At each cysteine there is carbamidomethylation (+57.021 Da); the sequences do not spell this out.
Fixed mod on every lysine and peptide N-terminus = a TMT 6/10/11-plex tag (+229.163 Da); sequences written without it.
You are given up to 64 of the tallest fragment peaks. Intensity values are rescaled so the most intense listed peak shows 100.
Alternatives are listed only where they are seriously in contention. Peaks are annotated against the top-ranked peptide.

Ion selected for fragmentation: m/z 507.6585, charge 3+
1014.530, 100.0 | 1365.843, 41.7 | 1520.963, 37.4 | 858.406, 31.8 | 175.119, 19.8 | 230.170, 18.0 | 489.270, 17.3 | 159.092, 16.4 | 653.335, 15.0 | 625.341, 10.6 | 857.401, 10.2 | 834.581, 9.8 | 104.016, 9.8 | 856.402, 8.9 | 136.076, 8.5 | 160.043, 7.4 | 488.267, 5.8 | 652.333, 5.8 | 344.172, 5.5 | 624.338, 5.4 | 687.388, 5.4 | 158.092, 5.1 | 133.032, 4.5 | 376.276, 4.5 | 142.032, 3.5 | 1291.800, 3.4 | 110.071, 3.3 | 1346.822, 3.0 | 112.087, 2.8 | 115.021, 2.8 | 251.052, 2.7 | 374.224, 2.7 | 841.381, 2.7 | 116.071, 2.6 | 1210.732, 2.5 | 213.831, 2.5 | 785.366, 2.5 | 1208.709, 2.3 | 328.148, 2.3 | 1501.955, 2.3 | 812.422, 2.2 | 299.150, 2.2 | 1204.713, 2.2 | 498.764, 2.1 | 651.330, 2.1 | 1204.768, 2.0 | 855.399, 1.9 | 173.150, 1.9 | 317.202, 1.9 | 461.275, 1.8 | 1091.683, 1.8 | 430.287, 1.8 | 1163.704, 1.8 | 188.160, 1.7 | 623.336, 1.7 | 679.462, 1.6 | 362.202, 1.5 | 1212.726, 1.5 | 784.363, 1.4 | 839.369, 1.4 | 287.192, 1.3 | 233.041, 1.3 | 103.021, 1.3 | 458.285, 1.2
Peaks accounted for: y1 +K = 376.276 | y3 +TK = 834.581 | y6 +AAD = 1091.683 | y7 +L = 1204.768 | b1 +S = 317.202 | b2 +L = 430.287 | b5 +AAD = 687.388 | p = 1520.963 | cleaved tag = 230.170
Peptide call: SLAADTKK
Probability: 90%
Modifications: only the fixed ones
Calculated monoisotopic mass: 1519.9542 Da
Precursor mass error: -0.4 ppm
Explained intensity: 17%
Cleavages seen: 4 of 7
Protein's organism: Homo sapiens
Order taken from the database: A3-D5, T6-K7

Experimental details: This one is from Homo sapiens. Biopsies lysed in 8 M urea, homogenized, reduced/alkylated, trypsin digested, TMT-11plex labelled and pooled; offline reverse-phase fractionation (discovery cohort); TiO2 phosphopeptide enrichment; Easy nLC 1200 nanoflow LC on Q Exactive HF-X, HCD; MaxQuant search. Sample conditions: material: esophageal biopsy; multiplexed: Barrett's esophagus, paired adjacent normal and non-Barrett's control biopsies. Proteins were cut into peptides with trypsin. Analysis was carried out on Q Exactive HF-X. Note that fragments of known charge are reported as if singly charged.